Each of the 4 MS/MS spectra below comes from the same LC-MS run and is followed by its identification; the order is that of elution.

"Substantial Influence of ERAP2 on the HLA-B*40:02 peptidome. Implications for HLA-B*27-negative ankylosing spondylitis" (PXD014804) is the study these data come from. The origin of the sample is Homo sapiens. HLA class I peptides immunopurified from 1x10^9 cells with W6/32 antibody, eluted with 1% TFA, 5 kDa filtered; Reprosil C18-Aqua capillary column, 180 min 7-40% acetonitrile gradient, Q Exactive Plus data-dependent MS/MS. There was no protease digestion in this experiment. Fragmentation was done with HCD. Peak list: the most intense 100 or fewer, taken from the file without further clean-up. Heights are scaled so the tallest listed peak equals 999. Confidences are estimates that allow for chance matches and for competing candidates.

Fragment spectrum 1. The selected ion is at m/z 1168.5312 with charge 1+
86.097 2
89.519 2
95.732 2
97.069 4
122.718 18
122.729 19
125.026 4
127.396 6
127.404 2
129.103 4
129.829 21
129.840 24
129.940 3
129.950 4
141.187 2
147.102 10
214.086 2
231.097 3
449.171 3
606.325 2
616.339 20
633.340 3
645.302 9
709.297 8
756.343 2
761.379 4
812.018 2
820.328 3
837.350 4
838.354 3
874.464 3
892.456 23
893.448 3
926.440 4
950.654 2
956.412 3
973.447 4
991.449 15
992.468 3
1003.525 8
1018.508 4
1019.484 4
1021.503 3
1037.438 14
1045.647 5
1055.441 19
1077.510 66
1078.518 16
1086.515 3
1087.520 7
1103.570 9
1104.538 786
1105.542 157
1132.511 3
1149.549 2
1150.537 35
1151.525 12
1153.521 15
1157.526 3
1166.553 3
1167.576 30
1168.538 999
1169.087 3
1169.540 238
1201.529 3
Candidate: M[Oxidation]EFERQAEI
Estimated confidence: 90%
Modified residues: oxidation on M1 | Bonds covered: 6 of 8
Assignments:
m/z 86.097: imm(L/I)
m/z 616.339: y_5
m/z 645.302: b_5-64
m/z 709.297: b_5
m/z 820.328: b_6-17
m/z 837.350: b_6
m/z 838.354: b_6+i
m/z 892.456: y_7
m/z 1021.503: y_8
m/z 1037.438: b_8
m/z 1104.538: prec-64
m/z 1105.542: prec-64+i
m/z 1150.537: prec-18
m/z 1151.525: prec-17
m/z 1168.538: prec
m/z 1169.540: prec+i

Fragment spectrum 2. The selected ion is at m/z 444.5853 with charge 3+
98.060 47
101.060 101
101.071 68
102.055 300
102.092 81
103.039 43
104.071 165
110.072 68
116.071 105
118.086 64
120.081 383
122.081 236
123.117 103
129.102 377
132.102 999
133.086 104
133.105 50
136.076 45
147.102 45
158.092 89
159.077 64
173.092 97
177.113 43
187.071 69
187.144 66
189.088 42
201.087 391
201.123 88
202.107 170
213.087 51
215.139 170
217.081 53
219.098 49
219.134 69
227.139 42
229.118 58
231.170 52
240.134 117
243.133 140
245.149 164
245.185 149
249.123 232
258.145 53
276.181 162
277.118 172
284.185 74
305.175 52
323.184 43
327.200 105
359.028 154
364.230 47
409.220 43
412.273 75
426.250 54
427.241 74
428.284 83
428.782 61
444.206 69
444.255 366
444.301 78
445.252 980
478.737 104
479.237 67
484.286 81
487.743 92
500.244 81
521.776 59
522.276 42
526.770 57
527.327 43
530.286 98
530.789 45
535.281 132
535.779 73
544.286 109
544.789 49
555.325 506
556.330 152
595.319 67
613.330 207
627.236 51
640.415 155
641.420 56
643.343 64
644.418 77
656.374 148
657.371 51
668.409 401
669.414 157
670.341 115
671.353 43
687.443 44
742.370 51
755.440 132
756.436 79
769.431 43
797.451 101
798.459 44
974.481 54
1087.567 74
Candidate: KEKTEQETLLL
Estimated confidence: 99%
Modified residues: none | Bonds covered: 4 of 10
Assignments:
m/z 101.071: imm(Q)
m/z 102.055: imm(E)
m/z 132.102: y_1
m/z 133.105: y_1+i
m/z 240.134: b_2-18
m/z 245.185: y_2
m/z 258.145: b_2
m/z 478.737: b_8-18^2
m/z 479.237: b_8-18^2+i
m/z 487.743: b_8^2
m/z 535.281: b_9-18^2
m/z 535.779: b_9-18^2+i
m/z 544.286: b_9^2
m/z 544.789: b_9^2+i
m/z 974.481: b_8
m/z 1087.567: b_9

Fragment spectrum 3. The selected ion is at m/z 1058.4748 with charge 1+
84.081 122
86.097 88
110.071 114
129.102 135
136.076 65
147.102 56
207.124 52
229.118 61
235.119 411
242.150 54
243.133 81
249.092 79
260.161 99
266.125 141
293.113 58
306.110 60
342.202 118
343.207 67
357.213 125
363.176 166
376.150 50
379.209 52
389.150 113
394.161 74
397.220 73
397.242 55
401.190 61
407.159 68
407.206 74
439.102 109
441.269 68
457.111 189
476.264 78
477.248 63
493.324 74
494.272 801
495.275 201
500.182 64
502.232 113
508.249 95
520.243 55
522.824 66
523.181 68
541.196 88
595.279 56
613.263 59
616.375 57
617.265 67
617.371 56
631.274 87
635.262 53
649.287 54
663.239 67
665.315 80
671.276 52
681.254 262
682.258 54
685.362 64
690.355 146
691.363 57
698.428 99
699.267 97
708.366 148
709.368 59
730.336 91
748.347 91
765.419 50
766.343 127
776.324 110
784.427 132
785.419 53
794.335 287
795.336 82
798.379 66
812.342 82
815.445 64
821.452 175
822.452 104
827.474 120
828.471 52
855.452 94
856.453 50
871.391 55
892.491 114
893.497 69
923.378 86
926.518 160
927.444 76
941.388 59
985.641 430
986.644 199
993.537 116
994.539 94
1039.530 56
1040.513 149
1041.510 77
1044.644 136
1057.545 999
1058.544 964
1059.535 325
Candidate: YETM[Oxidation]GTIEV
Estimated confidence: 99%
Modified residues: oxidation on M4 | Bonds covered: 6 of 8
Assignments:
m/z 86.097: imm(L/I)
m/z 136.076: imm(Y)
m/z 229.118: y_2-18
m/z 293.113: b_2
m/z 342.202: y_3-18
m/z 394.161: b_3
m/z 523.181: b_4-18
m/z 541.196: b_4
m/z 635.262: b_6-64
m/z 665.315: y_6
m/z 681.254: b_6-18
m/z 682.258: b_6-18+i
m/z 699.267: b_6
m/z 748.347: y_7-18
m/z 794.335: b_7-18
m/z 795.336: b_7-18+i
m/z 812.342: b_7
m/z 923.378: b_8-18
m/z 941.388: b_8

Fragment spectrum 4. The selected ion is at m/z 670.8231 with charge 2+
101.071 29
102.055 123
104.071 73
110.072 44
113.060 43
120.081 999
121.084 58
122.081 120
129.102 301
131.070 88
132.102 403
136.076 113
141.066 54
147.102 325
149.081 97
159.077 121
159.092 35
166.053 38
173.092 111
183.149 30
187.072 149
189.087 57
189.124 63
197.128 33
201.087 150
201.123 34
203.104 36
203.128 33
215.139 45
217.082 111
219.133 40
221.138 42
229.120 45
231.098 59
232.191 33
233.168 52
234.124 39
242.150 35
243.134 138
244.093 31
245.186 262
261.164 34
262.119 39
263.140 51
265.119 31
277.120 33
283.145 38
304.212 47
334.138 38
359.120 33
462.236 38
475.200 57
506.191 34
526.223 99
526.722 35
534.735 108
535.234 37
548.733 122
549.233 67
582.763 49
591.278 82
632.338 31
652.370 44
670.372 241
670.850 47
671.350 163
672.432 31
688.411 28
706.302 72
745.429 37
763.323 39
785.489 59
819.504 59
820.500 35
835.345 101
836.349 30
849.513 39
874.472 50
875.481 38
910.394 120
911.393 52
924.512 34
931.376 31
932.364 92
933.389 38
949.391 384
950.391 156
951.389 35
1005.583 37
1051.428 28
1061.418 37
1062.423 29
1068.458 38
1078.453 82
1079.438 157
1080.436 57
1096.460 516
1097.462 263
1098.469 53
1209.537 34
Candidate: GEKFEDENFIL
Estimated confidence: 99%
Modified residues: none | Bonds covered: 8 of 10
Assignments:
m/z 102.055: imm(E)
m/z 120.081: imm(F)
m/z 121.084: imm(F)+i
m/z 132.102: y_1
m/z 159.077: a_2
m/z 187.072: b_2
m/z 234.124: internal NF-28
m/z 244.093: internal EN
m/z 245.186: y_2
m/z 262.119: internal NF
m/z 277.120: internal FE
m/z 359.120: internal DEN
m/z 462.236: b_4
m/z 475.200: b_8^2
m/z 506.191: internal DENF
m/z 548.733: b_9^2
m/z 549.233: b_9^2+i
m/z 591.278: b_5
m/z 706.302: b_6
m/z 835.345: b_7
m/z 836.349: b_7+i
m/z 931.376: b_8-18
m/z 932.364: b_8-17
m/z 949.391: b_8
m/z 950.391: b_8+i
m/z 951.389: b_8+2i
m/z 1068.458: a_9
m/z 1078.453: b_9-18
m/z 1079.438: b_9-17
m/z 1080.436: b_9-17+i
m/z 1096.460: b_9
m/z 1097.462: b_9+i
m/z 1098.469: b_9+2i
m/z 1209.537: b_10